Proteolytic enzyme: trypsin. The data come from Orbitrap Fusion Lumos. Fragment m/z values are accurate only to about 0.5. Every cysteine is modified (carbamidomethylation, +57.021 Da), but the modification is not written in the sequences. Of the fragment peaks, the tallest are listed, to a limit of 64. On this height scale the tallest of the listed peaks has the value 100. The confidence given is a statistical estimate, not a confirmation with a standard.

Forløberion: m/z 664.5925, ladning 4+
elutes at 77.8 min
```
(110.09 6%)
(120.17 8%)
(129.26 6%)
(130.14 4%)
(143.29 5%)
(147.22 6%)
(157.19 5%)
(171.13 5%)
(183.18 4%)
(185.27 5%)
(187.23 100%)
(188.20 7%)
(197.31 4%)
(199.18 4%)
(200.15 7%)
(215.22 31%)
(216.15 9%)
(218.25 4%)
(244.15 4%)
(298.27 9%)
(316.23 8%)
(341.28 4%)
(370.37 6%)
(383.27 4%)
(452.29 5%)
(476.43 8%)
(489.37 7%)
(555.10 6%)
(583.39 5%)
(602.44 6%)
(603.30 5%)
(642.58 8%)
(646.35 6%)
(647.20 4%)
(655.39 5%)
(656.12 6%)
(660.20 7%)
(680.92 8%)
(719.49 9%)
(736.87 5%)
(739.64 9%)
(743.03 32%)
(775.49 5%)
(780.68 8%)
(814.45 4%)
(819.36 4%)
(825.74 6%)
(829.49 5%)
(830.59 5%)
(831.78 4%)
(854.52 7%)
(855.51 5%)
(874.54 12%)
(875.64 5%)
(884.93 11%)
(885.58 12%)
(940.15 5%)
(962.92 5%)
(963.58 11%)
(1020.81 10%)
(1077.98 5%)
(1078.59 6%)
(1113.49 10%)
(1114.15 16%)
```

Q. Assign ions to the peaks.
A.
| m/z | ion |
|---|---|
| 147.22 | y1 |
| 218.25 | y2 |
| 489.37 | y5 |
| 602.44 | y6 |
| 739.64 | y7 |
| 370.37 | y7^2 |
| 854.52 | y8 |
| 1020.81 | y19^2 |
| 1078.59 | y20^2 |
| 719.49 | y20^3 |
| 1114.15 | y21^2 |
| 743.03 | y21^3 |
| 215.22 | b2 |
| 316.23 | b3 |
| 885.58 | b9 |
| 298.27 | b3-H2O |
| 187.23 | a2 |
| 110.09 | imm(H) |

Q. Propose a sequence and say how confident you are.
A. TLTIADNGVGM(ox)NRDDVIDHLGTIAK
Match confidence: 99%